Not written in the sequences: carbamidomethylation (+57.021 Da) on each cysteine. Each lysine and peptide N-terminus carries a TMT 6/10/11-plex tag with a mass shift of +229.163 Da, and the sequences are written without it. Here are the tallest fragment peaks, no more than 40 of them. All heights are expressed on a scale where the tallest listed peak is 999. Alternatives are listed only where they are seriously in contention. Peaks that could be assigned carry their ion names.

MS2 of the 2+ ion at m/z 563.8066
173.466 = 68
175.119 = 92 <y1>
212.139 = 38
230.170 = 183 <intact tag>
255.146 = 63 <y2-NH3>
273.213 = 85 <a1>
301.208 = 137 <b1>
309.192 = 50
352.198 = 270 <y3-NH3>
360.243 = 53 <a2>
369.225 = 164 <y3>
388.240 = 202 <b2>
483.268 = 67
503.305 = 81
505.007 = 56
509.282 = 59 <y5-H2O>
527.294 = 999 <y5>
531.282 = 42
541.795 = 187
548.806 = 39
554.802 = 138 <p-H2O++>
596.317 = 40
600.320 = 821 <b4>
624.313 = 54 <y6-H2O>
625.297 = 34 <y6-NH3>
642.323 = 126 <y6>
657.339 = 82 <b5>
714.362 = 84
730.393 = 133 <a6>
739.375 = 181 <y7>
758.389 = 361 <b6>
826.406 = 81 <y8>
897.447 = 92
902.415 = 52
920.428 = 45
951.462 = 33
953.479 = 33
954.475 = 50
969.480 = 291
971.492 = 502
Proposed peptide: ASPN(+0.98)GTPPR
Certainty: secure
Mods: deamidation on N4; Formula: C45[13C]4H80N13[15N]O16; Precursor mass error: +0.5 ppm; Matched intensity: 70%; Protein match: Cytoplasmic dynein 2 light intermediate chain 1 (D1BLIC, Q7XA07); Measured neutral mass: 1125.599 Da

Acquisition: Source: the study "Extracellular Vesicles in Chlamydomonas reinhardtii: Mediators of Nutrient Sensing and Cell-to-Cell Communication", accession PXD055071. Species of origin: Chlamydomonas reinhardtii. Recorded for this sample: material: extracellular vesicles from culture medium. The peptides come from proteins digested with trypsin. Spectra were recorded on Orbitrap Fusion using HCD fragmentation.